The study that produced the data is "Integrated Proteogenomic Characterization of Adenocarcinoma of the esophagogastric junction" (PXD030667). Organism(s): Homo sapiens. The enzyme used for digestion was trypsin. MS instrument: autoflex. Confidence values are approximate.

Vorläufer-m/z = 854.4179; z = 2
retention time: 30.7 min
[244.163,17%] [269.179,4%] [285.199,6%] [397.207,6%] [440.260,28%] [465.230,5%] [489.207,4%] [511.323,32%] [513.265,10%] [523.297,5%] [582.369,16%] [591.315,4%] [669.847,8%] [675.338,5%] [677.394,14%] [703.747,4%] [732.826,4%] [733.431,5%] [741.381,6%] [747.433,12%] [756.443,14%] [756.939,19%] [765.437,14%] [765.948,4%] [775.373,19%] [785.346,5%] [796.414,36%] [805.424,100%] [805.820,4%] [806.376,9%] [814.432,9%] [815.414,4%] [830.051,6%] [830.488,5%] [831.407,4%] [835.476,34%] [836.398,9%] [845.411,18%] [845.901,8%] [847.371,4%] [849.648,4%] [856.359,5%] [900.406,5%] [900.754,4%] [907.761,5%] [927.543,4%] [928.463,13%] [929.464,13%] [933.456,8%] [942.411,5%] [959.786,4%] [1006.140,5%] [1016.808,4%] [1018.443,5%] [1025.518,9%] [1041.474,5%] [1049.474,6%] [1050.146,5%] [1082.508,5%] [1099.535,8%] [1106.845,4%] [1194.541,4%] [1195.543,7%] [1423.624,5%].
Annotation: y2 +PK (244.163) | y5 +PGL (511.323) | y7 +PS[Phospho] (775.373) | y13 (1423.624) | b2 +KR (285.199) | b5 +PSL (582.369) | b8 +PSS[Phospho] (933.456) | b13(2+) (732.826) | y7-98 (677.394) | y14-98(2+) (741.381) | b8-98 (835.476) | b10-98 (1099.535) | prec-98(2+) (805.424) | prec-18(2+) (845.411) | prec-17(2+) (845.901)
Candidates, best first: {"KRPSLPSS[Phospho]PS[Phospho]PGLPK": "fair", "KRPSLPS[Phospho]SPS[Phospho]PGLPK": "speculative"}
Source protein: Transforming growth factor beta-1-induced transcript 1 protein (TGFB1I1, O43294); Location: 134-148; Species: Homo sapiens